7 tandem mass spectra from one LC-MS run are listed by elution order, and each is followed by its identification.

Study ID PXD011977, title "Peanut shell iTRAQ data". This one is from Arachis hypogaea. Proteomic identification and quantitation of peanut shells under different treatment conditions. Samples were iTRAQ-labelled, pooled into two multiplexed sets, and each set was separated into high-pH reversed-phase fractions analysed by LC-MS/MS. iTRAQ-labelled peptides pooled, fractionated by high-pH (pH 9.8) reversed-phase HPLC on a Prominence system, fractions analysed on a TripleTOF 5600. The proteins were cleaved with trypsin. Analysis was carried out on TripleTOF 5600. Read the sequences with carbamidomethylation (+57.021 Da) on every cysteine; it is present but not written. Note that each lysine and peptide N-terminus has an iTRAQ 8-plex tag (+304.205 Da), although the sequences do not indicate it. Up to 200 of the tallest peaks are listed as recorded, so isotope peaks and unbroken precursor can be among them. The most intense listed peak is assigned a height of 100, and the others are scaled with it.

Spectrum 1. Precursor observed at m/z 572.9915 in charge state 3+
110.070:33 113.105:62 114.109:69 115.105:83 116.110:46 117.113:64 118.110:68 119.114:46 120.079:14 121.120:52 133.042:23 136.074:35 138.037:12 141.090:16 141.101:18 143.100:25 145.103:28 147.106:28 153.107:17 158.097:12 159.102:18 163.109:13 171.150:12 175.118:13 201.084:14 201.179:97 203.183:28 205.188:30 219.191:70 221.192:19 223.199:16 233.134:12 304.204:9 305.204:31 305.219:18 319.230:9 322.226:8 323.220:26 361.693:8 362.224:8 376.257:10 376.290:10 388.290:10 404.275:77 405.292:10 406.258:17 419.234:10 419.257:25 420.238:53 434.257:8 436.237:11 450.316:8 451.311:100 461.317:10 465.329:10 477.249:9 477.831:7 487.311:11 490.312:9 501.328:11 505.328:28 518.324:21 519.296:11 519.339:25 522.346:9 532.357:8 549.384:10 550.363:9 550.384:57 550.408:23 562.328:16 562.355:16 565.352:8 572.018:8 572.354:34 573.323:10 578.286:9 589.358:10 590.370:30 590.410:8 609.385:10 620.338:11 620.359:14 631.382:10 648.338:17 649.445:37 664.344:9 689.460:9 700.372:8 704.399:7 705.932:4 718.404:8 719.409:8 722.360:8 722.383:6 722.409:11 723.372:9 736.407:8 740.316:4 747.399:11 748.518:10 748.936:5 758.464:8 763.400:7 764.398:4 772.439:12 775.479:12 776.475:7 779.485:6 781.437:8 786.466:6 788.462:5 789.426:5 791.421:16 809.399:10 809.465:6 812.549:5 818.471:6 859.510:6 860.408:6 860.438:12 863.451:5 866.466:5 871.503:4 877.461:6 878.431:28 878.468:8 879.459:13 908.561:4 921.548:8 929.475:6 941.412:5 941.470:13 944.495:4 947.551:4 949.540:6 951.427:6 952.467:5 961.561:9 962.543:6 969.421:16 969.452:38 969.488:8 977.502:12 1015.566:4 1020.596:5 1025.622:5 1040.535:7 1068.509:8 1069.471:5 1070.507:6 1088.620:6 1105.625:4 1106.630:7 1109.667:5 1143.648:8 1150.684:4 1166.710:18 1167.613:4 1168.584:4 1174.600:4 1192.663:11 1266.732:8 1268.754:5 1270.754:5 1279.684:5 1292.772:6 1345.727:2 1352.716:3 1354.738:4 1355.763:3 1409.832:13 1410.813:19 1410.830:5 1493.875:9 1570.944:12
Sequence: VTGCSCVVVK
Estimated confidence: confident, 99%
Share of listed intensity explained: 34%
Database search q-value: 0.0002
Assignments:
y1: 451.31
tag reporter: 115.11
b1: 404.28
tag reporter: 114.11
tag reporter: 118.11
tag reporter: 117.11
tag reporter: 113.11
y2: 550.38
tag reporter: 121.12
tag reporter: 119.11
tag reporter: 116.11
b6: 969.45
y3: 649.45
b2: 505.33
imm. C(cam): 133.04
y9-H2O++: 648.34
b3: 562.36
b2-H2O: 487.31
b5: 809.40
a1: 376.29
y4: 748.52
b7: 1068.51
b4: 722.38
b6-H2O: 951.43
y5: 908.56

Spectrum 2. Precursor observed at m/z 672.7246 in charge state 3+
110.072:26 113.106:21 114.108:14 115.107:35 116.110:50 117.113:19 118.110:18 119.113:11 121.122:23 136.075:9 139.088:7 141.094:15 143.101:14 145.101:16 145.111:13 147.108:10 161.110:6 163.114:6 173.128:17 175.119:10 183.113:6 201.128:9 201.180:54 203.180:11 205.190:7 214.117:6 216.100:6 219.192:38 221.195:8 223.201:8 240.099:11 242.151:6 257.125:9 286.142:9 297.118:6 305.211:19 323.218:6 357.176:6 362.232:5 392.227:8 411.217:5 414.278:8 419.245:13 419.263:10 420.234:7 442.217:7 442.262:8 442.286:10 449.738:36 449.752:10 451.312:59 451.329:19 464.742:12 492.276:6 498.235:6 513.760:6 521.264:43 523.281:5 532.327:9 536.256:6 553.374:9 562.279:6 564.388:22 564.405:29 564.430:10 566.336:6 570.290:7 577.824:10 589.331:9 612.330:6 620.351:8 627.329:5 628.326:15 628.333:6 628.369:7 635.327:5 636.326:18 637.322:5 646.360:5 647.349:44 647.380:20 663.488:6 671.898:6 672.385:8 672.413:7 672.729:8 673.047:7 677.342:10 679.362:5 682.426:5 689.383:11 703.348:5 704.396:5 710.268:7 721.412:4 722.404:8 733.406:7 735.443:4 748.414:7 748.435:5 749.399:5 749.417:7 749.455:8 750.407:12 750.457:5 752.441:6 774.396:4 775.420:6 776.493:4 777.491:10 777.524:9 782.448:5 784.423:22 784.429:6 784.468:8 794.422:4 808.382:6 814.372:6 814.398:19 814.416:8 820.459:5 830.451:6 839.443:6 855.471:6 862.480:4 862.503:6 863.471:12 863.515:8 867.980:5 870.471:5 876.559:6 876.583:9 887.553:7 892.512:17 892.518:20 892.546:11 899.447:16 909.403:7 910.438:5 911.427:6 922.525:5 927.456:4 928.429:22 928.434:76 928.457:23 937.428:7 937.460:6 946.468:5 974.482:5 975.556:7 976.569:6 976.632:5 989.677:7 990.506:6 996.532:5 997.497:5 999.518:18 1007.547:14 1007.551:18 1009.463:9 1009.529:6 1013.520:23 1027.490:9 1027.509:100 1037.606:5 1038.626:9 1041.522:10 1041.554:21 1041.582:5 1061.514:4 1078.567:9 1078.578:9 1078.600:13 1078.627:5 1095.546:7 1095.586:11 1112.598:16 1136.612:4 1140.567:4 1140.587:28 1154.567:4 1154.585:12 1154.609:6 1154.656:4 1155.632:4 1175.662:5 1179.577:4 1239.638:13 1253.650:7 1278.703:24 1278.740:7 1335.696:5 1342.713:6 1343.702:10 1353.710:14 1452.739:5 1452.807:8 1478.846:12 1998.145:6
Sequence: NIDHNEIVNVIK
Estimated confidence: confident, 99%
Share of listed intensity explained: 27%
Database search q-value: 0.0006
Assignments:
b6: 1027.51
y1: 451.31
tag reporter: 116.11
b5++: 449.74
tag reporter: 115.11
y2: 564.41
b7: 1140.59
imm. H: 110.07
tag reporter: 121.12
b4: 784.42
tag reporter: 113.11
tag reporter: 117.11
intact tag: 305.21
tag reporter: 118.11
a6: 999.52
a7: 1112.60
b9: 1353.71
tag reporter: 114.11
tag reporter: 119.11
b1: 419.26
y5: 876.58
y4: 777.52
precursor+++: 672.73
y6: 989.68
int. NEI: 357.18
b7-NH3++: 562.28
b9-H2O: 1335.70

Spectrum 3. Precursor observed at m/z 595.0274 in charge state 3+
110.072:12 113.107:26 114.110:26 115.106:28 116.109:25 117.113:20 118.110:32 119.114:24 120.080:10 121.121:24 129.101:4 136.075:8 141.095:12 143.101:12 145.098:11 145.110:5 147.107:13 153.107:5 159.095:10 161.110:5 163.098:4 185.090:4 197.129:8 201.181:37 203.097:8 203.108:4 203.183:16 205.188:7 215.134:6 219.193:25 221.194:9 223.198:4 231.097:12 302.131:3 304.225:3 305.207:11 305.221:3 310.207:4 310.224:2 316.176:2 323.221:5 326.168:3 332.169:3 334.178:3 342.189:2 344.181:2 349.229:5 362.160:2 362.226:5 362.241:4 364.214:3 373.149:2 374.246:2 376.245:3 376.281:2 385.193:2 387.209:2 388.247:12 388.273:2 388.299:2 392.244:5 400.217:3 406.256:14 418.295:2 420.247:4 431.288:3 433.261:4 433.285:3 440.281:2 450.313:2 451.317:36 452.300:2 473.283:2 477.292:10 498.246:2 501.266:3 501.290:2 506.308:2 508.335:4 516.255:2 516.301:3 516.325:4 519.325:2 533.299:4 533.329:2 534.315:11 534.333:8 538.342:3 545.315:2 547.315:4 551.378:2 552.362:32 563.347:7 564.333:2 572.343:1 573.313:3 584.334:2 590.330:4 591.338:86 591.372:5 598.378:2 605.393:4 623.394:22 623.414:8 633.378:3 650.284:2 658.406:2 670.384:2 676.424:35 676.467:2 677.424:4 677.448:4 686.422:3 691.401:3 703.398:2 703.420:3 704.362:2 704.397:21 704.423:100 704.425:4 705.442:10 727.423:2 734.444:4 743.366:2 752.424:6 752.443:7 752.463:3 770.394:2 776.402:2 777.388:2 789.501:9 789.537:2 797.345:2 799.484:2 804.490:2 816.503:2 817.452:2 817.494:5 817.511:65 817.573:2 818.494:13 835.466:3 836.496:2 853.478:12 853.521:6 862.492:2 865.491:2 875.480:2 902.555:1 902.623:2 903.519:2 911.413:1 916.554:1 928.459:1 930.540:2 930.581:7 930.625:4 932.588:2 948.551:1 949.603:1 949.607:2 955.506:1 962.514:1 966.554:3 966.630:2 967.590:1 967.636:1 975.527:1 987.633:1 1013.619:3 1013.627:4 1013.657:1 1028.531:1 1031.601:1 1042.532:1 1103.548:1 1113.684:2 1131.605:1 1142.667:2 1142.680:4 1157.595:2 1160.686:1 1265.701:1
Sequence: TAGGLLLTEATK
Estimated confidence: confident, 99%
Share of listed intensity explained: 45%
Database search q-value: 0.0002
Assignments:
b4: 591.34
b6: 817.51
y1: 451.32
a5: 676.42
y2: 552.36
tag reporter: 118.11
tag reporter: 115.11
tag reporter: 114.11
tag reporter: 113.11
tag reporter: 116.11
tag reporter: 119.11
tag reporter: 121.12
y3: 623.39
tag reporter: 117.11
b1: 406.26
y5: 853.48
b3: 534.32
b2: 477.29
b7: 930.58
y4: 752.44
y4-H2O: 734.44
b5: 704.43
a5 iso1: 677.42
y3-H2O: 605.39
b9-H2O: 1142.68
b8-H2O: 1013.63
b3-H2O: 516.30
b5-H2O: 686.42
y6: 966.55
int. LTE-H2O: 326.17
y5-H2O: 835.47
int. TEA: 302.13
int. LTE: 344.18
b6-H2O: 799.48
y6-H2O: 948.55
b9: 1160.69

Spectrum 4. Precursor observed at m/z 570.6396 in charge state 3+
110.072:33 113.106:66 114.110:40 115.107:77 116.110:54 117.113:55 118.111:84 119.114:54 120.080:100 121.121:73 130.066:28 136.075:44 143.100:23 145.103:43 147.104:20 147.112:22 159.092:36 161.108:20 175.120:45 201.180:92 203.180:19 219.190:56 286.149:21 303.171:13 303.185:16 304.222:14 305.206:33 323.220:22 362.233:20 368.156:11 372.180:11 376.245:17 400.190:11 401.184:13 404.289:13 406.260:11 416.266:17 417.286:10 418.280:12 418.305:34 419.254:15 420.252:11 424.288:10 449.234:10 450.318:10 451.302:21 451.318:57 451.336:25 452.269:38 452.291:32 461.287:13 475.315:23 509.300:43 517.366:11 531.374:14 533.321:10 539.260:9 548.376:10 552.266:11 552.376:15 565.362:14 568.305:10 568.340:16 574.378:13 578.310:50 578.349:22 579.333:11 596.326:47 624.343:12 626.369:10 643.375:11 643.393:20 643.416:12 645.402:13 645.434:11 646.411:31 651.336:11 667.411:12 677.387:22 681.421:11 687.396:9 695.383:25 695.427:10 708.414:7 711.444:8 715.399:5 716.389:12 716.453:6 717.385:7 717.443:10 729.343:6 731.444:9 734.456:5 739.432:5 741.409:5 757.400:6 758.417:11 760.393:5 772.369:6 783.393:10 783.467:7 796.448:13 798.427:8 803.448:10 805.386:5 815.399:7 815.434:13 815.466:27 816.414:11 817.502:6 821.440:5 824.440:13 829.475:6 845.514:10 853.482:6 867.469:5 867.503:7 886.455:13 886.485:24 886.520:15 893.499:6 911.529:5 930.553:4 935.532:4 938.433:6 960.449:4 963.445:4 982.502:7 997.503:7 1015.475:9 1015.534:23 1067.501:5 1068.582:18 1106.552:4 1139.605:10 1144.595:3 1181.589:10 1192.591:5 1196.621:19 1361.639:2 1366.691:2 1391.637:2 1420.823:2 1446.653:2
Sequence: FGSVEAGDNLLQR
Estimated confidence: confident, 99%
Share of listed intensity explained: 34%
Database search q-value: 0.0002
Assignments:
tag reporter: 118.11
tag reporter: 115.11
tag reporter: 121.12
tag reporter: 113.11
tag reporter: 117.11
tag reporter: 116.11
tag reporter: 119.11
b3: 596.33
y1: 175.12
b2: 509.30
tag reporter: 114.11
b1: 452.29
y8: 886.49
y9: 1015.53
b4-H2O: 677.39
y2-NH3: 286.15
y5: 643.39
y3: 416.27
y2: 303.19
a3: 568.34
b5: 824.44
y7: 815.43
y6: 758.42
b9: 1181.59
a1: 424.29
y5-NH3: 626.37
y7-NH3: 798.43
y9-H2O: 997.50

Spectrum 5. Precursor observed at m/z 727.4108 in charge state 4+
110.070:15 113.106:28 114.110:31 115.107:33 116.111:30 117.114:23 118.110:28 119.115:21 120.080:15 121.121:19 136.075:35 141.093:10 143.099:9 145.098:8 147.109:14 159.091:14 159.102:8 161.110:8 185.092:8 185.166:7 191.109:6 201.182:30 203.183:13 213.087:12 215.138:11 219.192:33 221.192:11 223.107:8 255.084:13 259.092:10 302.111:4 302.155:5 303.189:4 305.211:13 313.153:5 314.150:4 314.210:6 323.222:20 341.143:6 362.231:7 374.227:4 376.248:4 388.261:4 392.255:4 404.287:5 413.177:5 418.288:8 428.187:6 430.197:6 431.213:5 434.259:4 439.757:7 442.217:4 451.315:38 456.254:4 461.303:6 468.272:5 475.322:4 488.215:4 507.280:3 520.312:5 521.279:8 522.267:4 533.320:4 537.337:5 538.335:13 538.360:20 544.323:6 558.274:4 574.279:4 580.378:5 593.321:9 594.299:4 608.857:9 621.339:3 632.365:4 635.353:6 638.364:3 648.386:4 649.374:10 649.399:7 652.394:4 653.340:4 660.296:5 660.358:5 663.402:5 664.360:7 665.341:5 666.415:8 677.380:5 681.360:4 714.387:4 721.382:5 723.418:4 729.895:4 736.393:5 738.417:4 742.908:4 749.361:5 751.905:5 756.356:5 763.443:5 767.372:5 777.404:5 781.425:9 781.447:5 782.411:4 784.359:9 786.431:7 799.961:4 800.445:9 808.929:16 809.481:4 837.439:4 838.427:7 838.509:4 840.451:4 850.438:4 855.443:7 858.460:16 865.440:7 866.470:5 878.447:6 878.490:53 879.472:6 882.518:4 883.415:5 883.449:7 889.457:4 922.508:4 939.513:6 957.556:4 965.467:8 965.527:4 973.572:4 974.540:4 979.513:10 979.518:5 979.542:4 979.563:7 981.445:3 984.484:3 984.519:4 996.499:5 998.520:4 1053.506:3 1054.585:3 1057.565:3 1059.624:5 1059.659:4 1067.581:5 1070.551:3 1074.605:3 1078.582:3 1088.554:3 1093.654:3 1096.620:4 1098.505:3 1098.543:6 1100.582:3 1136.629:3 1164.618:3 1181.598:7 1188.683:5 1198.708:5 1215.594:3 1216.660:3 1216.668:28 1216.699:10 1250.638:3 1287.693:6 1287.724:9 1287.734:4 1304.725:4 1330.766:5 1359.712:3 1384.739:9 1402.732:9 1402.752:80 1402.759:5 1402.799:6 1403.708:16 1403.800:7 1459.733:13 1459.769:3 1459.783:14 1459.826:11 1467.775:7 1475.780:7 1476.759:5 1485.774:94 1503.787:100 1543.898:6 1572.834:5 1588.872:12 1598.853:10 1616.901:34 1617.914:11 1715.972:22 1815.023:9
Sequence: TDRPISLEADTLVVLTPDQSK
Estimated confidence: confident, 99%
Share of listed intensity explained: 46%
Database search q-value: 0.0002
Assignments:
b11: 1503.79
b11-H2O: 1485.77
b10: 1402.75
y5: 878.49
y1: 451.32
b12: 1616.90
tag reporter: 115.11
tag reporter: 114.11
tag reporter: 116.11
tag reporter: 113.11
tag reporter: 118.11
tag reporter: 117.11
b13: 1715.97
tag reporter: 119.12
y2: 538.36
tag reporter: 121.12
b12++: 808.93
intact tag: 305.21
int. PD: 213.09
b12 iso1: 1617.91
int. TL: 215.14
y3-NH3: 649.37
b8: 1216.70
b12-H2O: 1598.85
b8++: 608.86
b12-NH3++: 800.45
y4: 781.43
b9: 1287.72
b10-H2O: 1384.74
b14: 1815.02
b2: 521.28
y3: 666.42
int. PD-CO: 185.09
a3: 649.40
y5++: 439.76
b9-H2O++: 635.35
b7++: 544.32
int. ISL: 314.21
b3-NH3: 660.36
b3: 677.38
b6: 974.54
y6: 979.54
y7-H2O: 1074.61
b17-H2O++: 1054.59

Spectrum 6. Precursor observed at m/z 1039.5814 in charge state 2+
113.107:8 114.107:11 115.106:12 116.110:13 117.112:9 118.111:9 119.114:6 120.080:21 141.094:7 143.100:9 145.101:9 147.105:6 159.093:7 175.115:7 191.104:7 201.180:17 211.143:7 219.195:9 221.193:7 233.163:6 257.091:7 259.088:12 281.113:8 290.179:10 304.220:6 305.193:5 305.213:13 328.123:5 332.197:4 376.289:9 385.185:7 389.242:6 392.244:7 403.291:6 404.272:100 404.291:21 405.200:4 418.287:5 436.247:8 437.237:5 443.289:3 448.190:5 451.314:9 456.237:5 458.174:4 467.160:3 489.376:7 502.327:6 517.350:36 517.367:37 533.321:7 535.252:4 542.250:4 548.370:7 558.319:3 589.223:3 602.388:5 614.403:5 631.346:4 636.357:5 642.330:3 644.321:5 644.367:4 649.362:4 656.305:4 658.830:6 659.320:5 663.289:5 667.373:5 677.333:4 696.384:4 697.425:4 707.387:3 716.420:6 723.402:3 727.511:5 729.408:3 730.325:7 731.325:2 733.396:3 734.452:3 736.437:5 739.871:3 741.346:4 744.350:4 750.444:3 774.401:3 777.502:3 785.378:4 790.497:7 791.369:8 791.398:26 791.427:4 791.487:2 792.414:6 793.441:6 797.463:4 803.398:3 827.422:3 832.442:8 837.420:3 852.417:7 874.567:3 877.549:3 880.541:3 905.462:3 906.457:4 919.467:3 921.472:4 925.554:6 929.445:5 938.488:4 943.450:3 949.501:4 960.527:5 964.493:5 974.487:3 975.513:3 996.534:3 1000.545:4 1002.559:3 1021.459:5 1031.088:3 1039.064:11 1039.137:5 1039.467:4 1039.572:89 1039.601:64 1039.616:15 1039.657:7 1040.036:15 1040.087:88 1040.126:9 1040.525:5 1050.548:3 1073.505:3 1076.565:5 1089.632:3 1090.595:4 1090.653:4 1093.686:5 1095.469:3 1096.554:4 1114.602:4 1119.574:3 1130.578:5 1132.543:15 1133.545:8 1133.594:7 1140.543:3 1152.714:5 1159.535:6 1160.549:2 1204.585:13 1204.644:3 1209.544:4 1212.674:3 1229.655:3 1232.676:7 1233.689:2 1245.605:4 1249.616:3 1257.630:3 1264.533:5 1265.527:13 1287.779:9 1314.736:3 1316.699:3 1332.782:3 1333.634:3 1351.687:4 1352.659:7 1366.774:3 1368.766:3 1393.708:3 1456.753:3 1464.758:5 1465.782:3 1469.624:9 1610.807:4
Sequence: VIPIFAGGLDFSGPVER
Estimated confidence: probable, 90%
Share of listed intensity explained: 16%
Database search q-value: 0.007
Assignments:
b2: 517.37
y7: 791.40
b1: 404.29
tag reporter: 116.11
y12: 1204.59
intact tag: 305.21
tag reporter: 115.11
tag reporter: 114.11
b10: 1287.78
tag reporter: 117.11
a1: 376.29
tag reporter: 118.11
tag reporter: 113.11
a2: 489.38
tag reporter: 119.11
b4: 727.51
y14: 1464.76
y10: 1076.57
y13: 1351.69
b5: 874.57
precursor-NH3++: 1031.09

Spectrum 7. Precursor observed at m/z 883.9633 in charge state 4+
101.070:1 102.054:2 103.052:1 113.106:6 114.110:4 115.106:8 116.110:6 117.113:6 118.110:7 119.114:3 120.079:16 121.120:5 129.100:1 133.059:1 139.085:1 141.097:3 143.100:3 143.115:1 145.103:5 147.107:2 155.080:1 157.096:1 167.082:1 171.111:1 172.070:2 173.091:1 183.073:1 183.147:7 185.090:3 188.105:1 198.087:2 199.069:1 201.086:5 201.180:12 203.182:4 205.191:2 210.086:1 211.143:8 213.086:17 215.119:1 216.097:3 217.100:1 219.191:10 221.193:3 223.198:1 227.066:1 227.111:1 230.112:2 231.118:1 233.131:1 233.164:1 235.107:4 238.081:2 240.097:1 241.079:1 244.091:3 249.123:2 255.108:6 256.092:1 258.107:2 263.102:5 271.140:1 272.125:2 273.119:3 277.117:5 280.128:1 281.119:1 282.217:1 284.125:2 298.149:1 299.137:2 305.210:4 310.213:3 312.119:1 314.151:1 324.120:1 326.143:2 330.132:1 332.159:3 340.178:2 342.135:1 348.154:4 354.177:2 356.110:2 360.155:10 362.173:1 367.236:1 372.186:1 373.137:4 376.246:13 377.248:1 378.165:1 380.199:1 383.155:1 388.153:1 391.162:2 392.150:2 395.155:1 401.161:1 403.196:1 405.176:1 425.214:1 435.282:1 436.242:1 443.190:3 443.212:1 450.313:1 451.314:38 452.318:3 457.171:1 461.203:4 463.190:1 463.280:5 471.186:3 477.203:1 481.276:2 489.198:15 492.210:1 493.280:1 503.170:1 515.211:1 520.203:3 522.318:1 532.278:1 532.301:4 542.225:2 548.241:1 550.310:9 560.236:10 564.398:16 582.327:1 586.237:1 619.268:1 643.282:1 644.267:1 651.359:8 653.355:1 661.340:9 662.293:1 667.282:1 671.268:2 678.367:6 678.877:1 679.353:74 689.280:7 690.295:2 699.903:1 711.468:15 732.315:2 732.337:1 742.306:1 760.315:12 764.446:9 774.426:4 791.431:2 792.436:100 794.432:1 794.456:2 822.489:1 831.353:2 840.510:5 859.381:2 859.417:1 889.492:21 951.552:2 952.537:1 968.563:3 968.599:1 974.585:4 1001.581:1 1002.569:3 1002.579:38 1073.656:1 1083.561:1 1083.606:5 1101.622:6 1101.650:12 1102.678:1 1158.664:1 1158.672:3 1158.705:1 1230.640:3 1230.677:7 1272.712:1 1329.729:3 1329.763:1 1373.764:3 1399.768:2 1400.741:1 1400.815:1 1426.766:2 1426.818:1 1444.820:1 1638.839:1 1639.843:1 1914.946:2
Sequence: ASSELPLVGNTAPDFEAEAVFDQEFIK
Estimated confidence: confident, 99%
Share of listed intensity explained: 75%
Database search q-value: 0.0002
Assignments:
b5: 792.44
b4: 679.35
b7: 1002.58
y1: 451.31
b6: 889.49
int. PD: 213.09
y2: 564.40
y3: 711.47
int. PDFE: 489.20
b1: 376.25
b8: 1101.65
int. PDF: 360.16
int. PDFEA: 560.24
b4-H2O: 661.34
a5: 764.45
b3: 550.31
a4: 651.36
int. LP: 211.14
tag reporter: 115.11
int. LP-CO: 183.15
tag reporter: 118.11
int. PDFEAE: 689.28
y7: 1230.68
tag reporter: 116.11
int. GNT-H2O: 255.11
tag reporter: 113.11
tag reporter: 117.11
b2: 463.28
int. EA: 201.09
y6: 1083.61
y4: 840.51
int. FE: 277.12
int. DF: 263.10
tag reporter: 121.12
intact tag: 305.21
b3-H2O: 532.30
b5-H2O: 774.43
tag reporter: 114.11
int. FEA: 348.15
int. DF-CO: 235.11
a7: 974.59
int. DQE: 373.14
int. GNT: 273.12
int. FDQE: 520.20
int. NT: 216.10
y5: 968.56
int. DQ: 244.09
y1 iso1: 452.32
b9: 1158.67
tag reporter: 119.11
b11: 1373.76
int. PLV: 310.21
y8: 1329.73
int. PD-CO: 185.09
int. QE: 258.11
int. AEA: 272.13
int. NT-H2O: 198.09
y5-NH3: 951.55
int. FDQ: 391.16
int. APD: 284.13
int. FE-CO: 249.12
b12-H2O: 1426.77
int. GN: 172.07
b16-H2O: 1914.95
int. PLVGN: 481.28
imm. E: 102.05
int. QE-CO: 230.11
int. QEF: 405.18
a3: 522.32
int. TA: 173.09
int. PLVG: 367.24
b14-H2O: 1638.84
int. VG-CO: 129.10
int. TA-H2O: 155.08
y9: 1400.74
int. VGNT: 372.19
int. VGN: 271.14
b1 iso1: 377.25
a2: 435.28
int. NT iso1: 217.10
imm. Q: 101.07
int. QE-H2O: 240.10
int. PLVGNT: 582.33
b14-H2O iso1: 1639.84
int. VG: 157.10
int. AV: 171.11
y4-H2O: 822.49
b10: 1272.71